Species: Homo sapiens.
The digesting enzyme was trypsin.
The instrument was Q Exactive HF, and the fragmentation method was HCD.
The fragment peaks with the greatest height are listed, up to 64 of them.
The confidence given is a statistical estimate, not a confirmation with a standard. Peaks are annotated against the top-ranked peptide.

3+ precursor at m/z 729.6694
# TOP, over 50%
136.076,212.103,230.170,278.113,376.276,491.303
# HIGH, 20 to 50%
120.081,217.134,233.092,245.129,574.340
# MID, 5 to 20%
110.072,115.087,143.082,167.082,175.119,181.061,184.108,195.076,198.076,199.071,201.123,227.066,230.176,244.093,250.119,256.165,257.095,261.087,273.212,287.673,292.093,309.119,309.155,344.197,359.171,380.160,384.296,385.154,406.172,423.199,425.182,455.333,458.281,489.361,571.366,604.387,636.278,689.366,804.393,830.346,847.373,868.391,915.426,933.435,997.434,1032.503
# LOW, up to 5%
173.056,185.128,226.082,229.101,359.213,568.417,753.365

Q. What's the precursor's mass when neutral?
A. Result 2185.986 Da; calc: (m/z − 1.00728) × 3.

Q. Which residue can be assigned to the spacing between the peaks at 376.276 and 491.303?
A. Measured gap 115.027 versus residue mass 115.027: a match to aspartate (D).

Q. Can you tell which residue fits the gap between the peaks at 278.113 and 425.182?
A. The match is phenylalanine (F): gap 147.069, residue mass 147.068.

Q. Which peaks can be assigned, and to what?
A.
- y1 +K[+229.1629], 376.276
- y2 +D, 491.303
- y4 +DM[+15.9949], 753.365
- y5 +D, 868.391
- y6 +E, 997.434
- b2 +YN, 278.113
- b3 +F, 425.182
- b5 +PN, 636.278
- b7 +PN, 847.373
- y3-CH4SO, 574.340
- y4-CH4SO, 689.366
- y5-CH4SO, 804.393
- y6-CH4SO, 933.435
- y7-CH4SO, 1032.503
- b2-NH3, 261.087
- b7-NH3, 830.346
- a2, 250.119
- internal-PNP, 309.155
- internal-PFV, 344.197
- internal-NFP, 359.171
- internal-PNPN, 423.199
- imm(F), 120.081
- imm(Y), 136.076
- whole tag, 230.170

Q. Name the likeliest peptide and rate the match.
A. YNFPNPNPFVEDDM[+15.9949]DK[+229.1629], probability 99%

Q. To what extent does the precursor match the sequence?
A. The mass error is +1.6 ppm, as the calculated m/z is 729.6683.

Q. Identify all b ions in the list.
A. b2, b3, b5 and b7.

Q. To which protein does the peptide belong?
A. Eukaryotic translation initiation factor 3 subunit D (EIF3D, O15371), residues 335 to 350.